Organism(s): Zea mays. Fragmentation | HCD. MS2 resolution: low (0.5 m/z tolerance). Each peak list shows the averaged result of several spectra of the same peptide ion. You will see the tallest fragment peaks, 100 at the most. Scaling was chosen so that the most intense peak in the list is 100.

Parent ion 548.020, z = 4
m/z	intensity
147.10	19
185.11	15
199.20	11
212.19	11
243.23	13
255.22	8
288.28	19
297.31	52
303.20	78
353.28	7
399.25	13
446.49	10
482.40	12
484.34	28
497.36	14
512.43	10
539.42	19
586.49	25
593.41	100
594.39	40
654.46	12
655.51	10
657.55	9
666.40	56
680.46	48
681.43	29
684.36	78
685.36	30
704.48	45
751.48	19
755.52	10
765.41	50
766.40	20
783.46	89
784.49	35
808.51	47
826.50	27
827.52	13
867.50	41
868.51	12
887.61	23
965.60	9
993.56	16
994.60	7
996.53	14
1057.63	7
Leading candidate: EAPRDDVPLEASTGASPPHSR
Conf.: 0.99
Monoisotopic mass: 2188.0509 Da
Matched intensity: 58%
Backbone bonds with an ion: 9 of 20
Order taken from the database: E1-D6, P8-L9, E10-A11, S12-T13, H19-R21
Assigned peaks: 297.31 [y5 2+], 399.25 [y3], 497.36 [b9 2+], 593.41 [y5], 594.39 [y5 iso1], 666.40 [b6-H2O], 680.46 [y6], 684.36 [b6], 685.36 [b6 iso1], 751.48 [y7], 755.52 [b15 2+], 765.41 [b7-H2O], 783.46 [b7], 784.49 [b7 iso1], 808.51 [y8], 965.60 [a9], 993.56 [b9], 994.60 [b9 iso1], 996.53 [y10]